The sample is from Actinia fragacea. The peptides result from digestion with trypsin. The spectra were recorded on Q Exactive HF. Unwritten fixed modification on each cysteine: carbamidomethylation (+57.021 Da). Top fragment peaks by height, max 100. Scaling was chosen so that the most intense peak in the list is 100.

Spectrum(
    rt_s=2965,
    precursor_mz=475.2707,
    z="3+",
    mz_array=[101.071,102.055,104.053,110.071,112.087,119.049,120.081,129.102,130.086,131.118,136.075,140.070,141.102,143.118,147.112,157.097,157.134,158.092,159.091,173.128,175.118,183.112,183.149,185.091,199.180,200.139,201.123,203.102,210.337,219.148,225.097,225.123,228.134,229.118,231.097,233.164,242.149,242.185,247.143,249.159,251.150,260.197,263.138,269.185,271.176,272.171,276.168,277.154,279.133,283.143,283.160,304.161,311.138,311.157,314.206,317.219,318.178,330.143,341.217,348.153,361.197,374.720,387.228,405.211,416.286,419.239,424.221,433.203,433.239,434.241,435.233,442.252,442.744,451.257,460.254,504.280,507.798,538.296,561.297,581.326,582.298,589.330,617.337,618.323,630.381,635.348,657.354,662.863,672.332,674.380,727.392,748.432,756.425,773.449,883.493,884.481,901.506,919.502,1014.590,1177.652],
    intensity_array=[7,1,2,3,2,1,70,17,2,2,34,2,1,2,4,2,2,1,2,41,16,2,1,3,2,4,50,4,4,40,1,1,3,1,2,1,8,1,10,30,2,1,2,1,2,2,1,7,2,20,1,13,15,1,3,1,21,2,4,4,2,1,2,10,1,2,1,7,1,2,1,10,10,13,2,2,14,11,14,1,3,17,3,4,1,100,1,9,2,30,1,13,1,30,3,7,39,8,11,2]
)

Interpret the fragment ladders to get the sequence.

The 3+ precursor ion, m/z 475.2707, has neutral mass 1422.790 Da.

y ladder (C-terminus first), start = water + proton (19.018):
y1 175.118: +156.100 = R
y2 304.161: +129.043 = E
y3 433.203: +129.042 = E
y4 561.297: +128.094 = K
y5 674.380: +113.083 = L/I
y6 773.449: +99.069 = V
y7 901.506: +128.057 = Q
y8 1014.590: +113.084 = L/I
y9 1177.652: +163.062 = Y
Delta mass, final y ion to intact peptide (MH+): 246.15 = a gap that fits F + V (order open)

The steps fix [246.15]YLQVLKEER, where a mass stands for residues that they leave open. L = Leu or Ile.

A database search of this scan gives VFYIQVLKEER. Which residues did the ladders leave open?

The gap of 246.15 is VF, calculated 246.137.
Whole peptide: calculated 1422.787 Da, measured 1422.790.

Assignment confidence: firm, 99%
Ions assigned:
175.118,y1
304.161,y2
433.203,y3
561.297,y4
674.380,y5
773.449,y6
387.228,y6++
901.506,y7
451.257,y7++
1014.590,y8
507.798,y8++
1177.652,y9
589.330,y9++
662.863,y10++
247.143,b2
158.092,y1-NH3
657.354,y5-NH3
756.425,y6-NH3
883.493,y7-H2O
884.481,y7-NH3
442.252,y7-H2O++
442.744,y7-NH3++
219.148,a2
200.139,int QV-CO
228.134,int QV
242.149,int IQ
242.185,int LK
249.159,int YI-CO
277.154,int YI
283.143,int FY-CO
311.138,int FY
341.217,int IQV
405.211,int YIQ
424.221,int FYI
504.280,int YIQV
101.071,Q immonium
102.055,E immonium
112.087,R-NH3 immonium
120.081,F immonium
136.075,Y immonium